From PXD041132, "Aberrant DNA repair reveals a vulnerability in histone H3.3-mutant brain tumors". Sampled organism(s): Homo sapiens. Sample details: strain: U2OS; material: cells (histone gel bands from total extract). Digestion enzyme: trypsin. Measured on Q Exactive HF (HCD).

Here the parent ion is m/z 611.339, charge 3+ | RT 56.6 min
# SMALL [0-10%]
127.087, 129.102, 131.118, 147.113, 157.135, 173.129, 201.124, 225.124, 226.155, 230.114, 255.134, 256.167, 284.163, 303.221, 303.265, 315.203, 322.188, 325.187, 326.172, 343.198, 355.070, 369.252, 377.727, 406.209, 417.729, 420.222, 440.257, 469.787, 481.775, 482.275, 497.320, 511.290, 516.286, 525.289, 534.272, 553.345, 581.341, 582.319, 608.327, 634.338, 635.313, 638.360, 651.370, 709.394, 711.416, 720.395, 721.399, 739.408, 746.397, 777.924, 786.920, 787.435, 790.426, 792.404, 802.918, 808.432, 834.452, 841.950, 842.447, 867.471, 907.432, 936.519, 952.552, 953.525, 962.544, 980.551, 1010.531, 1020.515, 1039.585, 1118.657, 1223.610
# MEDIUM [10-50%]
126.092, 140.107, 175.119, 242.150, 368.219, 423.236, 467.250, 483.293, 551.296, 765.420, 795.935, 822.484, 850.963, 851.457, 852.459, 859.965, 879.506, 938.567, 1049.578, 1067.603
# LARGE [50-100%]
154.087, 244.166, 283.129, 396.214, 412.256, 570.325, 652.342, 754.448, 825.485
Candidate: IQVRLPDGTSLTQTFR
How sure: 0.99
PTMs: none
Explained intensity: 31%
Bonds covered: 13 of 15
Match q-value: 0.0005
Protein match: UBX domain-containing protein 1 (UBXN1, Q04323)
Position in protein: 216-231
Taxon: Homo sapiens
Fragment matches: 175.119 y1, 225.124 b2-NH3, 242.150 b2, 322.188 y2, 325.187 int LTQ-H2O, 326.172 int LPD, 343.198 int LTQ, 406.209 y3-NH3, 417.729 y7-H2O++, 423.236 y3, 440.257 b8++, 481.775 b9-H2O++, 482.275 int RLPD, 497.320 b4, 525.289 b10-H2O++, 534.272 y4-NH3, 551.296 y4, 634.338 y5-H2O, 635.313 y5-NH3, 652.342 y5, 746.397 y13++, 765.420 y6, 795.935 y14++, 822.484 b7, 834.452 y7-H2O, 850.963 y15-H2O++, 851.457 y15-NH3++, 852.459 y7, 859.965 y15++, 879.506 b8, 962.544 b9-H2O, 980.551 b9, 1010.531 y9, 1049.578 b10-H2O